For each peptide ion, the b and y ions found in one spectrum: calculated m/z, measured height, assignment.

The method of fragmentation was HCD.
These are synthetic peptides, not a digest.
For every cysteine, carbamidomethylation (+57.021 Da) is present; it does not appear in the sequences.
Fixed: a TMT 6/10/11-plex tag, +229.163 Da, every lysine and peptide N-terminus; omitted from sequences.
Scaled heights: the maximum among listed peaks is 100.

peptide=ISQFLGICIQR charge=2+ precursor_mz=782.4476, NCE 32
  175.119 47 [y1]
  303.178 4 [y2]
  343.254 76 [b1]
  416.262 5 [y3]
  430.286 22 [b2]
  558.345 25 [b3]
  576.292 8 [y4]
  689.376 3 [y5]
  705.413 26 [b4]
  746.398 32 [y6]
  818.497 27 [b5]
  859.482 22 [y7]
  875.519 37 [b6]
  988.603 35 [b7]
  1006.550 23 [y8]
  1134.609 22 [y9]
  1148.634 22 [b8]
  1221.641 100 [y10]
  1261.718 12 [b9]
  1389.776 20 [b10]

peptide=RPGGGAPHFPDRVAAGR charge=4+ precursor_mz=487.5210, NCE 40
  175.119 49 [y1]
  193.639 6 [b1^2]
  232.140 3 [y2]
  299.187 3 [b4^2]
  303.178 9 [y3]
  315.196 45 [y6^2]
  320.517 13 [b8^3]
  327.698 9 [b5^2]
  363.216 100 [b6^2]
  372.709 4 [y7^2]
  374.215 21 [y4]
  375.869 10 [y10^3]
  386.271 11 [b1]
  408.220 8 [y11^3]
  411.743 80 [b7^2]
  421.236 30 [y8^2]
  473.283 32 [y5]
  480.272 64 [b8^2]
  492.267 7 [b12^3]
  494.770 47 [y9^2]
  521.271 4 [y16^3]
  525.290 4 [b13^3]
  553.806 9 [b9^2]
  563.299 29 [y10^2]
  591.655 5 [b16^3]
  611.826 23 [y11^2]
  654.388 6 [b5]
  659.846 6 [b11^2]
  675.855 4 [y13^2]
  704.366 5 [y14^2]
  725.426 27 [b6]
  732.876 10 [y15^2]
  781.403 27 [y16^2]
  822.478 5 [b7]
  959.537 4 [b8]

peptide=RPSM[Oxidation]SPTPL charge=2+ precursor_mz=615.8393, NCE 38
  229.155 100 [y2]
  330.202 1 [y3]
  386.271 8 [b1]
  402.715 4 [b5^2]
  427.255 2 [y4]
  451.242 2 [b6^2]
  501.766 13 [b7^2]
  804.424 1 [b5]
  1002.524 5 [b7]

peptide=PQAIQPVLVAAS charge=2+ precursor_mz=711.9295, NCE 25
  177.087 5 [y2]
  248.124 8 [y3]
  347.193 8 [y4]
  460.277 3 [y5]
  526.319 5 [b3]
  639.403 18 [b4]
  656.398 3 [y7]
  767.461 100 [b5]
  963.582 45 [b7]
  1076.667 38 [b8]
  1175.735 18 [b9]
  1246.772 3 [b10]

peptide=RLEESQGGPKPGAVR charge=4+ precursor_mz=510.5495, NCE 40
  175.119 100 [y1]
  193.639 9 [b1^2]
  250.153 7 [y5^2]
  250.181 3 [b2^2]
  274.187 3 [y2]
  314.703 20 [b3^2]
  379.224 14 [b4^2]
  399.242 3 [y10^3]
  402.246 13 [y4]
  422.740 9 [b5^2]
  428.782 4 [y6^2]
  471.267 3 [y12^3]
  477.308 22 [y7^2]
  486.769 19 [b6^2]
  499.299 86 [y5]
  505.819 12 [y8^2]
  514.300 58 [b10^3]
  515.280 18 [b7^2]
  534.330 55 [y9^2]
  543.791 24 [b8^2]
  565.658 23 [b12^3]
  589.337 28 [b13^3]
  592.317 11 [b9^2]
  598.359 11 [y10^2]
  622.360 21 [b14^3]
  641.875 19 [y11^2]
  706.396 11 [y12^2]
  757.441 12 [b4]
  770.946 11 [b10^2]
  827.460 14 [y14^2]
  844.473 8 [b5]
  972.531 4 [b6]
  1029.553 5 [b7]
  1086.574 10 [b8]
  1183.627 3 [b9]

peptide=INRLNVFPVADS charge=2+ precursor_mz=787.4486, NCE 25
  221.077 2 [y2]
  292.114 1 [y3]
  343.254 2 [b1]
  470.301 3 [b6^2]
  488.235 20 [y5]
  543.835 16 [b7^2]
  592.361 8 [b8^2]
  613.398 2 [b3]
  635.304 6 [y6]
  641.895 28 [b9^2]
  677.414 36 [b10^2]
  734.927 100 [b11^2]
  939.594 6 [b6]
  1086.662 16 [b7]
  1231.643 2 [y11]
  1282.783 1 [b9]

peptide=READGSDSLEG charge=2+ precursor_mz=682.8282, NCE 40
  205.082 3 [y2]
  318.166 2 [y3]
  379.703 3 [b5^2]
  386.271 4 [b1]
  423.219 5 [b6^2]
  480.733 100 [b7^2]
  515.314 2 [b2]
  524.249 31 [b8^2]
  580.791 5 [b9^2]
  586.351 2 [b3]
  645.312 4 [b10^2]
  701.378 18 [b4]
  758.399 1 [b5]
  845.431 3 [b6]
  960.458 22 [b7]
  1047.490 11 [b8]
  1160.574 2 [b9]

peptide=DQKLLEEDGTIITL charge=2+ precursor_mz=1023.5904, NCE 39
  132.102 4 [y1]
  233.150 16 [y2]
  345.197 31 [b1]
  473.256 7 [b2]
  657.887 26 [b7^2]
  715.401 100 [b8^2]
  743.911 64 [b9^2]
  787.466 3 [y12^2]
  794.435 33 [b10^2]
  830.514 12 [b3]
  850.977 7 [b11^2]
  943.598 8 [b4]
  1056.682 6 [b5]
  1185.724 7 [b6]
  1429.794 6 [b8]

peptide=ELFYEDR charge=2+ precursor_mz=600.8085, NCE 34
  175.119 100 [y1]
  290.146 65 [y2]
  359.213 32 [b1]
  419.188 1 [y3]
  472.297 31 [b2]
  582.252 6 [y4]
  619.365 56 [b3]
  729.320 12 [y5]
  782.429 32 [b4]
  842.404 24 [y6]
  911.471 44 [b5]
  1026.498 48 [b6]

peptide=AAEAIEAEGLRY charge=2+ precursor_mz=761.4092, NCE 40
  182.081 3 [y1]
  301.207 64 [b1]
  338.182 9 [y2]
  372.244 33 [b2]
  451.266 2 [y3]
  501.287 76 [b3]
  508.288 53 [y4]
  511.269 2 [y9^2]
  572.324 100 [b4]
  637.330 5 [y5]
  670.872 6 [b11^2]
  685.408 59 [b5]
  708.367 31 [y6]
  814.451 56 [b6]
  837.410 8 [y7]
  885.488 21 [b7]
  950.494 6 [y8]
  1014.531 12 [b8]
  1021.531 19 [y9]
  1071.552 13 [b9]
  1150.574 7 [y10]
  1221.611 11 [y11]

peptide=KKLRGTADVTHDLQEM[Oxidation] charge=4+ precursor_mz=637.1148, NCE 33
  166.053 29 [y1]
  294.218 2 [b1^2]
  295.096 7 [y2]
  405.295 1 [b4^3]
  423.154 3 [y3]
  520.006 19 [b8^3]
  536.238 1 [y4]
  553.029 3 [b9^3]
  586.712 20 [b10^3]
  632.398 7 [b11^3]
  670.740 100 [b12^3]
  708.435 15 [b13^3]
  751.121 13 [b14^3]
  779.506 9 [b8^2]
  794.135 5 [b15^3]
  829.040 3 [b9^2]
  879.564 10 [b10^2]